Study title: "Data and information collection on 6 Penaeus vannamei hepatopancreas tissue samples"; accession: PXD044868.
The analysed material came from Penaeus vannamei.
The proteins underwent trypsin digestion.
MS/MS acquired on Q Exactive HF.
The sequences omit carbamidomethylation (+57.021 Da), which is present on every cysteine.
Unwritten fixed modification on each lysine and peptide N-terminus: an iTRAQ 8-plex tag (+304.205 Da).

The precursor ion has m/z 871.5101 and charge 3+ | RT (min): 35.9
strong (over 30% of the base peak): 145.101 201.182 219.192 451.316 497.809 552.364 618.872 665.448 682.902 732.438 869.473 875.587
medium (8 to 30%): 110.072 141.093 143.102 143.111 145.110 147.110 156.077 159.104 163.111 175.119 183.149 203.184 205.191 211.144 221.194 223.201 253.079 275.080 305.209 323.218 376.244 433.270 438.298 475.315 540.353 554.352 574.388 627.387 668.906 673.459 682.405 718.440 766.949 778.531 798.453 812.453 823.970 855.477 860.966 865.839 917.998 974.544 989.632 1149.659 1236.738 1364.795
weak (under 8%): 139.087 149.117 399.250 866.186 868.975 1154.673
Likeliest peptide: QKEIEQVCNPIITK
Posterior probability: 0.99
Modified residues: only the fixed ones
Chemical formula: C94[13C]21H198N29[15N]3O33S
Theoretical neutral mass: 2611.5135 Da
Mass error: -1.9 ppm
Observed mass: 2611.508 Da
Order taken from the database: K2-E3
What each peak is: 183.149 = internal PI-CO, 211.144 = internal PI, 275.080 = internal CN, 433.270 = b1, 438.298 = y5^2, 451.316 = y1, 497.809 = b3^2, 552.364 = y2, 554.352 = b4^2, 618.872 = b5^2, 665.448 = y3, 682.902 = b6^2, 732.438 = b7^2, 778.531 = y4, 812.453 = b8^2, 860.966 = b9-NH3^2, 865.839 = precursor-NH3^3, 869.473 = b9^2, 875.587 = y5, 917.998 = b10^2, 974.544 = b11^2, 989.632 = y6, 1149.659 = y7, 1236.738 = b5, 1364.795 = b6